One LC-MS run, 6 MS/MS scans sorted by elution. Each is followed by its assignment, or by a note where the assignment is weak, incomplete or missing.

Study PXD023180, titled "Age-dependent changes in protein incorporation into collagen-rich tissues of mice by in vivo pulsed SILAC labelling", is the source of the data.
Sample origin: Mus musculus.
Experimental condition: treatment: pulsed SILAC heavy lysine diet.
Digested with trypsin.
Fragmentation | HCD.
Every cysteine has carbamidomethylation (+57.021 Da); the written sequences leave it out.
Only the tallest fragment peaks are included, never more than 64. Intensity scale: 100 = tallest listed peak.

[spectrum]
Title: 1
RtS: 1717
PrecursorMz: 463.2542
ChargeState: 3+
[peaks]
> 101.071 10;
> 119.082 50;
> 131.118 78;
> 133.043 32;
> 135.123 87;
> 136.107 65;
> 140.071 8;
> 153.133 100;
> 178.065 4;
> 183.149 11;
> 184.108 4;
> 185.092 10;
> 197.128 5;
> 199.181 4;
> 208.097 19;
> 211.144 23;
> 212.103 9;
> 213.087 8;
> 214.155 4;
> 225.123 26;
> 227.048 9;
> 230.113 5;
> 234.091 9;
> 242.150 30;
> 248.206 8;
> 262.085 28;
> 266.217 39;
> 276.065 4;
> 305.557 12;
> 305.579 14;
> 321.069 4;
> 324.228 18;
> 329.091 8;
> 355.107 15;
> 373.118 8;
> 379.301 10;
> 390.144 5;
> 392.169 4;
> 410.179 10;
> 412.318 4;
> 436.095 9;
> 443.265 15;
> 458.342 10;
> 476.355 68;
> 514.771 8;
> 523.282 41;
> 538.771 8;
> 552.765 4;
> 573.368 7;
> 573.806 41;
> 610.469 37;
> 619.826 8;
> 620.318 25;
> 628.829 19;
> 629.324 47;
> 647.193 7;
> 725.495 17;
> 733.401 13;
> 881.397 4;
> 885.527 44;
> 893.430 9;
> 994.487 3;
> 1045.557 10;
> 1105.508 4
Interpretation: LQTCCDK(+6)PLLK(+6) (99%)
Formula: C46[13C]12H102N16O18S2 | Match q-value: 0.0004
Assignments:
m/z 153.133: y1
m/z 135.123: y1-H2O
m/z 476.355: y4
m/z 136.107: y1-NH3
m/z 629.324: y10-NH3²⁺
m/z 885.527: y7
m/z 573.806: y9²⁺
m/z 523.282: y8²⁺
m/z 266.217: y2
m/z 610.469: y5
m/z 133.043: immonium C(cam)
m/z 242.150: b2
m/z 262.085: internal-TC
m/z 225.123: b2-NH3
m/z 211.144: internal-PL
m/z 628.829: y10-H2O²⁺
m/z 324.228: internal-PLL
m/z 725.495: y6
m/z 443.265: y7²⁺
m/z 183.149: internal-PL-CO
m/z 458.342: y4-H2O
m/z 101.071: immonium Q
m/z 1045.557: y8
m/z 410.179: internal-CDK(+6)
m/z 379.301: y3
m/z 436.095: internal-CCD
m/z 234.091: internal-TC-CO
m/z 212.103: internal-QT-H2O
m/z 248.206: y2-H2O
m/z 514.771: y8-NH3²⁺
m/z 390.144: internal-QTC
m/z 230.113: internal-QT
m/z 1105.508: b9-NH3
m/z 214.155: a2
m/z 276.065: internal-CD
m/z 321.069: internal-CC
m/z 552.765: b9-H2O²⁺

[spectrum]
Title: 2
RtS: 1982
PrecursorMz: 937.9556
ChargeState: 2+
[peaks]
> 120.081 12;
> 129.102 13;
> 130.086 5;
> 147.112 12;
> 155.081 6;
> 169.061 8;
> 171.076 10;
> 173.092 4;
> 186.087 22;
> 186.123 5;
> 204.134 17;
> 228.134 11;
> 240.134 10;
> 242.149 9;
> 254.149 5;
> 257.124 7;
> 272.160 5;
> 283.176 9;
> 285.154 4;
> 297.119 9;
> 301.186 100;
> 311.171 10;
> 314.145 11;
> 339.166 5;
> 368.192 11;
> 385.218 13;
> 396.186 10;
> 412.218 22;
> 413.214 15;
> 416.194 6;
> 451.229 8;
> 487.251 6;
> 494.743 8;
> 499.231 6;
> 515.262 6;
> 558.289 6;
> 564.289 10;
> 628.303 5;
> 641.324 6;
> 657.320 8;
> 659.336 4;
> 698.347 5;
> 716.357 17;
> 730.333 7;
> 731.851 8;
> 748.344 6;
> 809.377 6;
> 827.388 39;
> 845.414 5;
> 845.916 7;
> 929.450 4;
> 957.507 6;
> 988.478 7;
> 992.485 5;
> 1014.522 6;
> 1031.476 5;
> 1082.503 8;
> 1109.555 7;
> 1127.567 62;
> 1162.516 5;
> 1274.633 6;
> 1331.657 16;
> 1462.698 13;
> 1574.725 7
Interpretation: GQAGVMGFP(ox)GP(ox)KGTAGEPGK (75%)
Assignments:
m/z 301.186: y3
m/z 1127.567: y12
m/z 827.388: b18-H2O²⁺
m/z 186.087: b2
m/z 412.218: y4-H2O
m/z 204.134: y2
m/z 716.357: y8
m/z 1331.657: y14
m/z 413.214: b5
m/z 129.102: y1-H2O
m/z 385.218: a5
m/z 1462.698: y15
m/z 147.112: y1
m/z 120.081: immonium F
m/z 228.134: internal-AGV
m/z 314.145: b4
m/z 564.289: y12²⁺
m/z 171.076: internal-P(ox)G
m/z 396.186: b5-NH3
m/z 297.119: b4-NH3
m/z 283.176: y3-H2O
m/z 242.149: internal-P(ox)K
m/z 731.851: y15²⁺
m/z 169.061: b2-NH3
m/z 730.333: b8-H2O
m/z 257.124: b3
m/z 1109.555: y12-H2O
m/z 845.916: y18²⁺ 13C
m/z 1574.725: b17
m/z 487.251: y5
m/z 1274.633: y13
m/z 748.344: b8
m/z 957.507: y10
m/z 1014.522: y11
m/z 641.324: y7-H2O
m/z 558.289: y6
m/z 155.081: internal-PG
m/z 845.414: y18²⁺
m/z 698.347: y8-H2O
m/z 130.086: y1-NH3
m/z 186.123: y2-H2O
m/z 659.336: y7
m/z 929.450: prec-NH3²⁺
m/z 173.092: internal-TA

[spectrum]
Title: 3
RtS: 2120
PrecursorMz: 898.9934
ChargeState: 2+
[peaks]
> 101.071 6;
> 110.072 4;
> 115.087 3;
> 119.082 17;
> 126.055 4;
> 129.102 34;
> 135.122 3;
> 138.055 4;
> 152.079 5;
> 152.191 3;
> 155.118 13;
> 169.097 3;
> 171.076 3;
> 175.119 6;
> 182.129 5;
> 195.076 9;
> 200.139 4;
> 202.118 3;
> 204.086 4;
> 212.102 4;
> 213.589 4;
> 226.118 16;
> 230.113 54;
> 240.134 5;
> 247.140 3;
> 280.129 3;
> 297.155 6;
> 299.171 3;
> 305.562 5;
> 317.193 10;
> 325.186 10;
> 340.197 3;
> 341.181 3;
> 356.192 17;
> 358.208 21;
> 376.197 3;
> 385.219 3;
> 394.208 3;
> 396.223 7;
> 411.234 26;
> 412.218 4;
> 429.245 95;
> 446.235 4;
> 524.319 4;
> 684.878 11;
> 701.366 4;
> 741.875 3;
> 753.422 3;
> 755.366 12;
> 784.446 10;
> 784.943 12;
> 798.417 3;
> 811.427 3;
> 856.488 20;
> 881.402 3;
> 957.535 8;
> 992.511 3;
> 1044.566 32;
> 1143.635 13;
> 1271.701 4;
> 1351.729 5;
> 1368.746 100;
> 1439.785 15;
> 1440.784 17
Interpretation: TQKAPQVSTPTLVEAAR (99%)
Formula: C77H133N23O26 | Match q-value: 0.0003
Assignments:
m/z 1368.746: y13
m/z 429.245: b4
m/z 230.113: b2
m/z 1044.566: y10
m/z 411.234: b4-H2O
m/z 358.208: b3
m/z 856.488: y8
m/z 1440.784: y14 13C
m/z 226.118: internal-PQ
m/z 1439.785: y14
m/z 1143.635: y11
m/z 784.943: y15²⁺ 13C
m/z 684.878: y13²⁺
m/z 784.446: y15²⁺
m/z 317.193: y3
m/z 325.186: internal-PQV
m/z 957.535: y9
m/z 396.223: internal-APQV
m/z 175.119: y1
m/z 297.155: internal-APQ
m/z 101.071: immonium Q
m/z 1351.729: y13-NH3
m/z 200.139: internal-KA
m/z 212.102: b2-H2O
m/z 1271.701: y12
m/z 446.235: y4
m/z 412.218: b4-NH3
m/z 340.197: b3-H2O
m/z 202.118: a2
m/z 341.181: b3-NH3
m/z 169.097: internal-AP
m/z 753.422: b7

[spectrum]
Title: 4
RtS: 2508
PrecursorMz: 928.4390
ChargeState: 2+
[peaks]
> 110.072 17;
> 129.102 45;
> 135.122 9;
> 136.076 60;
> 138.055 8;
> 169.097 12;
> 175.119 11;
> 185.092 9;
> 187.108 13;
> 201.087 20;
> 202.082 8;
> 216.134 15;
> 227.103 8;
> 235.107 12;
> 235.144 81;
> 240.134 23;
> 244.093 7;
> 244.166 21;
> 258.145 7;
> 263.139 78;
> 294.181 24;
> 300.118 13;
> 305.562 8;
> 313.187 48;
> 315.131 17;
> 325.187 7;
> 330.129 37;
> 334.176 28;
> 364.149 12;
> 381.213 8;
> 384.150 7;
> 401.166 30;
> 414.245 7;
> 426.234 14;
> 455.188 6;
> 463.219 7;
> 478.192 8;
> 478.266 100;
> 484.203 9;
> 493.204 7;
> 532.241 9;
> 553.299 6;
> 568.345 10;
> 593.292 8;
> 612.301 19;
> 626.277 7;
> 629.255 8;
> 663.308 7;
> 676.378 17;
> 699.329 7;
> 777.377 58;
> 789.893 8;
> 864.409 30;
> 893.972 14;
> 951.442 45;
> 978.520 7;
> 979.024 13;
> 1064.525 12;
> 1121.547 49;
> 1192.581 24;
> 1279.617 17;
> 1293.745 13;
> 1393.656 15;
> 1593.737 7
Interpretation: VYAENSAGLSSPSDPSKF (99%)
Formula: C81H122N20O30 | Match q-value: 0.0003
Assignments:
m/z 478.266: y4
m/z 235.144: a2
m/z 263.139: b2
m/z 136.076: immonium Y
m/z 777.377: y7
m/z 1121.547: y11
m/z 313.187: internal-PSK
m/z 951.442: y9
m/z 864.409: y8
m/z 334.176: b3
m/z 1192.581: y12
m/z 294.181: y2
m/z 240.134: internal-GLS-H2O
m/z 201.087: internal-AE
m/z 612.301: internal-PSDPSK
m/z 315.131: internal-AEN
m/z 1279.617: y13
m/z 1393.656: y14
m/z 216.134: internal-SK
m/z 300.118: internal-PSD
m/z 235.107: internal-YA
m/z 1064.525: y10
m/z 364.149: internal-YAE
m/z 484.203: internal-PSDPS
m/z 185.092: internal-SP
m/z 381.213: y3
m/z 593.292: y5
m/z 202.082: internal-NS
m/z 478.192: internal-YAEN
m/z 1593.737: y16
m/z 258.145: internal-GLS
m/z 463.219: b4
m/z 244.093: internal-EN

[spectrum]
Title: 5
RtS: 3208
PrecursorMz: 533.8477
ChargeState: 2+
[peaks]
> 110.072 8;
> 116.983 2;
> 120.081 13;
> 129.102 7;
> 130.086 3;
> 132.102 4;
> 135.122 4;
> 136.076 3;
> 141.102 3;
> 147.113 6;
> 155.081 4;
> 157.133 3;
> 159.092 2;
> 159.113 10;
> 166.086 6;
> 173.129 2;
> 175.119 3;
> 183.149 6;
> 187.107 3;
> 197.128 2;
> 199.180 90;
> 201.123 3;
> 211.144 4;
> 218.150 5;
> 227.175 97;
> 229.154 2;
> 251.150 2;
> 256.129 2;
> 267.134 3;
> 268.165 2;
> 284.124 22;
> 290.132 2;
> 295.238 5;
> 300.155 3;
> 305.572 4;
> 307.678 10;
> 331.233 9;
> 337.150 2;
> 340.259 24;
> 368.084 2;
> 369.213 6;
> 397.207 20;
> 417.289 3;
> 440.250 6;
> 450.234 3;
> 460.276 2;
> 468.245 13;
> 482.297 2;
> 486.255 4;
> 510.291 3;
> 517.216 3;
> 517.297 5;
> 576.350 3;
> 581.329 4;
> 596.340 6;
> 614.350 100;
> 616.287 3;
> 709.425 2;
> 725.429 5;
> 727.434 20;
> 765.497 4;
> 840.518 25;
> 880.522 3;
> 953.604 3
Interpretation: unidentified

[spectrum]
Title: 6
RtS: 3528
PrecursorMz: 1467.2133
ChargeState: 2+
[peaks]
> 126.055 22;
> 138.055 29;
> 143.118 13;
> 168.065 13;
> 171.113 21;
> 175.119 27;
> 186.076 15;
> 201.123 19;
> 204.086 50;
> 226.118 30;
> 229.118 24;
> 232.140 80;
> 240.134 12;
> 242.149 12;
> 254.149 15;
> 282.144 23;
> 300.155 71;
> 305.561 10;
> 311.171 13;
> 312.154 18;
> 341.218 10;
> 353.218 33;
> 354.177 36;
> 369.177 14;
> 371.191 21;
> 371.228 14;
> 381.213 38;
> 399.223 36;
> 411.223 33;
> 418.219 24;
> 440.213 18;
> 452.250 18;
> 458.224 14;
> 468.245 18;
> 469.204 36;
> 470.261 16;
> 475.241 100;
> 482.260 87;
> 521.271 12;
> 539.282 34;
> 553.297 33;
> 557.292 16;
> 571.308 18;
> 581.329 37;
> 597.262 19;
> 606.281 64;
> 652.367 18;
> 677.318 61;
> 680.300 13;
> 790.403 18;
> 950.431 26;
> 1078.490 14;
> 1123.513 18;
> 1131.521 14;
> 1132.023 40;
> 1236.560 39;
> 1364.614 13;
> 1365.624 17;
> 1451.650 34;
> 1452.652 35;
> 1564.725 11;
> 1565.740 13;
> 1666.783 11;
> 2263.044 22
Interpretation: EVAVASLPQQDQTLSQGTQCLAMGWGR as its M+2 isotope (95%)
Formula: C123H199N37O42S2 | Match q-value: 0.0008
Assignments:
m/z 475.241: y4
m/z 232.140: y2
m/z 300.155: b3
m/z 606.281: y5
m/z 677.318: y6
m/z 1132.023: y20²⁺ 13C
m/z 1236.560: y11
m/z 381.213: b4-H2O
m/z 354.177: internal-PQQ
m/z 469.204: internal-PQQD
m/z 399.223: b4
m/z 1452.652: y13 13C
m/z 1451.650: y13
m/z 539.282: b6-H2O
m/z 226.118: internal-PQ
m/z 175.119: y1
m/z 950.431: y8
m/z 418.219: y3
m/z 229.118: b2
m/z 282.144: b3-H2O
m/z 171.113: internal-VA
m/z 597.262: internal-PQQDQ
m/z 201.123: a2
m/z 652.367: b7-H2O
m/z 790.403: y7
m/z 452.250: b5-H2O
m/z 1365.624: y12 13C
m/z 557.292: b6
m/z 470.261: b5
m/z 458.224: internal-DQTL
m/z 371.228: a4
m/z 1078.490: y9
m/z 1131.521: y20²⁺
m/z 143.118: internal-VA-CO
m/z 1364.614: y12
m/z 1565.740: y14 13C
m/z 242.149: internal-AVA
m/z 1564.725: y14
m/z 341.218: internal-VAVA